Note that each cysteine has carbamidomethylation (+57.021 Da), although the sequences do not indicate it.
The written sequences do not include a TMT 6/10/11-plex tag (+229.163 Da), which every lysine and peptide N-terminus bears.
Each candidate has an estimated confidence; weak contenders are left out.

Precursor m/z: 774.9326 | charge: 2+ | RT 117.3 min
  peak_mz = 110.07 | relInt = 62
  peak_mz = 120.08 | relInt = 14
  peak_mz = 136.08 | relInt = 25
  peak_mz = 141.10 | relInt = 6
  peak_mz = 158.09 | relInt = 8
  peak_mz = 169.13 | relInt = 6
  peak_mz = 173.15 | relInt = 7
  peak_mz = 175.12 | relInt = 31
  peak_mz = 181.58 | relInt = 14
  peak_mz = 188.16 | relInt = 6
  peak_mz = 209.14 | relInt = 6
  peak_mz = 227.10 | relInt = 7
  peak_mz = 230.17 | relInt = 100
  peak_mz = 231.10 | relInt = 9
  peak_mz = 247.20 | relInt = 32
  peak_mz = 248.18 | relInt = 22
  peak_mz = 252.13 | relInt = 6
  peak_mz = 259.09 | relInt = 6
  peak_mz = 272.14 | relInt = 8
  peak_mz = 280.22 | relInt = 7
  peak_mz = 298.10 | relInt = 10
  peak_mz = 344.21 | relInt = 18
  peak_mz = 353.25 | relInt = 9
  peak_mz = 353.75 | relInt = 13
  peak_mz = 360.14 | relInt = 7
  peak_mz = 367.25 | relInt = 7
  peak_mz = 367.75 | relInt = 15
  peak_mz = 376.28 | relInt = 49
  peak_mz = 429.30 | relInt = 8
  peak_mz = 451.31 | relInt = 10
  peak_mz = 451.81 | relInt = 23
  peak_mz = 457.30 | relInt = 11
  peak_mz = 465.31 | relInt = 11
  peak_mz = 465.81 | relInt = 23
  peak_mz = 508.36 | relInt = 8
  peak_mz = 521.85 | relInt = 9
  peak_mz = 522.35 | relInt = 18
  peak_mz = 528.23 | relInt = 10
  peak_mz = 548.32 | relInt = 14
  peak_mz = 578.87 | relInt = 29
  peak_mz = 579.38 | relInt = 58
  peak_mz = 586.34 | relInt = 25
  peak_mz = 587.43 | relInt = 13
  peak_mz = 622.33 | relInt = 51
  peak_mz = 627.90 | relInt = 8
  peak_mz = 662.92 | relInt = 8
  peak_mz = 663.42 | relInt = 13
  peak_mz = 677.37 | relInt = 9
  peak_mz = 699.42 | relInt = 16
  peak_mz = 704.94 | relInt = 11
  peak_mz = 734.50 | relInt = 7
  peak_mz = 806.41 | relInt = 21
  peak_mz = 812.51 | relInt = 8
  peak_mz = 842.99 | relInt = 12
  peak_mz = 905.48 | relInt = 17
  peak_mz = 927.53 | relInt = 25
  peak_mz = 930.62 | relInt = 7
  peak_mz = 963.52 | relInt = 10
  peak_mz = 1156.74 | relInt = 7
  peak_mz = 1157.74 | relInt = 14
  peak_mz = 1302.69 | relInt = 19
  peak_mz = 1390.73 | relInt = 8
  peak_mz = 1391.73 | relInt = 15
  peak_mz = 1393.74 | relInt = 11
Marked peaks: y1 +R 175.12; y5 622.33; y8 +LLD 963.52; b1 +N 344.21; b2 +L 457.30; b3 +E 586.34; b4 +L 699.42; b5 +L 812.51; b6 +D 927.53; y1-17 158.09; y2-17 272.14; a2 429.30; imm Y 136.08; cleaved tag 230.17
Best candidate: NLELLDLGYNR
Posterior probability: 0.99
Modifications: only the fixed ones | Elemental formula: C66[13C]4H114N17[15N]O21 | Intensity explained: 32% | Neutral mass: 1547.851 Da | Order not fixed by the main ion series: L7-N10
Probable co-eluting peptide: KFPVLNPATEEVICHVEEGDK, 4+, precursor 775.42. Ions: y1 376.28; y3 548.32; y4 677.37; b2 734.50; y5 806.41; y6 905.48; b4 930.62; b6 1157.74

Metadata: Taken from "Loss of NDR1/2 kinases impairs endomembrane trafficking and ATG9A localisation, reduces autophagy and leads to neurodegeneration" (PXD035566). Sampled organism(s): Mus musculus. Sample details: strain: C57BL/6J background; material: hippocampus; time: postnatal day 20; extract: total proteome (phospho-enrichment flow-through), high-pH reversed-phase fraction; tmt mix: 5 control and 5 Ndr1/2 double knockout hippocampi; fraction: high-pH fraction 4. The protease used was trypsin. Fragment spectra were generated by HCD and measured on Orbitrap Eclipse.